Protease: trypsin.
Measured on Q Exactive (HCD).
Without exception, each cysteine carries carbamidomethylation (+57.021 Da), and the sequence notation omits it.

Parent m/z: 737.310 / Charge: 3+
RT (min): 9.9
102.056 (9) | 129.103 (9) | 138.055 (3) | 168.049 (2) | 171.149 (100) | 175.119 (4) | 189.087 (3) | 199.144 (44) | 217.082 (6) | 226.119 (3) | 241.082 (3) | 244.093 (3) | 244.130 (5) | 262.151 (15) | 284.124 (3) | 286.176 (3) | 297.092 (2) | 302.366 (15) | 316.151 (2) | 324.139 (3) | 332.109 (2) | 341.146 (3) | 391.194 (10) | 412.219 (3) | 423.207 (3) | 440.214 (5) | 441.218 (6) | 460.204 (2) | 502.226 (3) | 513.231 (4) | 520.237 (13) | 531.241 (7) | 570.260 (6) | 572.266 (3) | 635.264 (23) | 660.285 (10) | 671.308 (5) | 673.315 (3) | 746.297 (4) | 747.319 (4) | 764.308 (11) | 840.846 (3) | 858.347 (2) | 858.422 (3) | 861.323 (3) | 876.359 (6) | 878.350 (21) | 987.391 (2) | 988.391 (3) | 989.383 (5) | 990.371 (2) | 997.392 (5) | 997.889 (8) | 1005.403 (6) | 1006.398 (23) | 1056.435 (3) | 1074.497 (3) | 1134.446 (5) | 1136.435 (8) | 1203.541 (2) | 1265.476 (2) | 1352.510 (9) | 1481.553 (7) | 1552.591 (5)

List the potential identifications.
VVSEDKAESEEENEDEESR
Reliability: good

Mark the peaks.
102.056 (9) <imm E> | 129.103 (9) <n/a> | 138.055 (3) <n/a> | 168.049 (2) <n/a> | 171.149 (100) <a(2)> | 175.119 (4) <y(1)> | 189.087 (3) <internal-SE-28> | 199.144 (44) <b(2)> | 217.082 (6) <internal-SE> | 226.119 (3) <n/a> | 241.082 (3) <n/a> | 244.093 (3) <internal-EN> | 244.130 (5) <internal-DK> | 262.151 (15) <y(2)> | 284.124 (3) <n/a> | 286.176 (3) <b(3)> | 297.092 (2) <n/a> | 302.366 (15) <n/a> | 316.151 (2) <internal-VSE> | 324.139 (3) <n/a> | 332.109 (2) <internal-SED> | 341.146 (3) <n/a> | 391.194 (10) <y(3)> | 412.219 (3) <n/a> | 423.207 (3) <n/a> | 440.214 (5) <n/a> | 441.218 (6) <n/a> | 460.204 (2) <internal-SEDK> | 502.226 (3) <y(4)-18> | 513.231 (4) <n/a> | 520.237 (13) <y(4)> | 531.241 (7) <n/a> | 570.260 (6) <n/a> | 572.266 (3) <n/a> | 635.264 (23) <y(5)> | 660.285 (10) <n/a> | 671.308 (5) <n/a> | 673.315 (3) <n/a> | 746.297 (4) <y(6)-18> | 747.319 (4) <n/a> | 764.308 (11) <y(6)> | 840.846 (3) <y(14)^2> | 858.347 (2) <n/a> | 858.422 (3) <b(8)> | 861.323 (3) <y(7)-17> | 876.359 (6) <n/a> | 878.350 (21) <y(7)> | 987.391 (2) <n/a> | 988.391 (3) <n/a> | 989.383 (5) <y(8)-18> | 990.371 (2) <y(8)-17> | 997.392 (5) <y(17)-18^2> | 997.889 (8) <y(17)-17^2> | 1005.403 (6) <n/a> | 1006.398 (23) <y(17)^2> | 1056.435 (3) <n/a> | 1074.497 (3) <b(10)> | 1134.446 (5) <n/a> | 1136.435 (8) <y(9)> | 1203.541 (2) <b(11)> | 1265.476 (2) <y(10)> | 1352.510 (9) <y(11)> | 1481.553 (7) <y(12)> | 1552.591 (5) <y(13)>

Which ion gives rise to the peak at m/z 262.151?
m/z 262.151 is due to y(2), that is, the last 2 residues (SR), charge 1+.

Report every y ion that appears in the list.
y1, y2, y3, y4, y5, y6, y7, y9, y10, y11, y12, y13, y14 and y17.

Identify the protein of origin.
Uncharacterized protein (JBJ86_02550, A0AAN5PFF7), residues 145 to 163.